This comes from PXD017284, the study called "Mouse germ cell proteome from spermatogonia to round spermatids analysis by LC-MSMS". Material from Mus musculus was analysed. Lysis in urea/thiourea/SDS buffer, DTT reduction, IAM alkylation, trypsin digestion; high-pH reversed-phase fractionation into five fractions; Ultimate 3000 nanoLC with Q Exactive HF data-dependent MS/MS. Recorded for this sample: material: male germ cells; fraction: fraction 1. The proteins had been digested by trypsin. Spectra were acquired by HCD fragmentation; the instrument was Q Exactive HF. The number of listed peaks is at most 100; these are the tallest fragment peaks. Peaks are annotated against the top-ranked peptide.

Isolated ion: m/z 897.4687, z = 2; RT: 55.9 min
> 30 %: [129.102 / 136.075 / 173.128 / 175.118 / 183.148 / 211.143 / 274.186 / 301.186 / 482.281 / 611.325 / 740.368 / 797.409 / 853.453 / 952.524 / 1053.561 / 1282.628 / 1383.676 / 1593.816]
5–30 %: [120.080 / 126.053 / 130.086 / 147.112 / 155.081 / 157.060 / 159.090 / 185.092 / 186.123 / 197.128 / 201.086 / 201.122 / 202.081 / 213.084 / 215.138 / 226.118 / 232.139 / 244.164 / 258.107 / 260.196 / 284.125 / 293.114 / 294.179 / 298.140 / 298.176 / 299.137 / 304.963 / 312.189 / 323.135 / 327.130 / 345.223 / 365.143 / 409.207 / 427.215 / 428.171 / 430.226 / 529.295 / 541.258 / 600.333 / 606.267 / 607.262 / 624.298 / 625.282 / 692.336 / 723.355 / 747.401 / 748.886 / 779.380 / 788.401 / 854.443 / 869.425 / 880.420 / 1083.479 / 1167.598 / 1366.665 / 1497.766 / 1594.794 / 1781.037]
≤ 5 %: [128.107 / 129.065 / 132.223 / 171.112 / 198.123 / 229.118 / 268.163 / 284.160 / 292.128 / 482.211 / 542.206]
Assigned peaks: y1 = 175.118, y2 = 232.139, y3 = 345.223, y4 = 482.281, y5 = 611.325, y6 = 740.368, y7 = 853.453, y8 = 952.524, y9 = 1053.561, y10 = 1167.598, y11 = 1282.628, y12 = 1383.676, y12^2+ = 692.336, y13^2+ = 748.886, y14 = 1593.816, y14^2+ = 797.409, b2 = 201.122, b3 = 298.176, y12-17 = 1366.665, y14-18^2+ = 788.401, b7-18 = 723.355, a2 = 173.128, int(LG) = 171.112, int(PL-28) = 183.148, int(VP) = 197.128, int(PL) = 211.143, int(LT) = 215.138, int(PLT-18) = 294.179, int(PLT) = 312.189, int(PLTD) = 427.215, int(PLTDN) = 541.258
Best candidate: TVPLTDNTVIEEHLGR
Confidence: near certain
Mods: none
Elemental formula: C77H128N22O27
Theoretical neutral mass: 1792.9319 Da
Precursor mass error: -5.1 ppm
Matched intensity: 55%
Cleavages seen: 14 of 15
Measured neutral mass: 1792.923 Da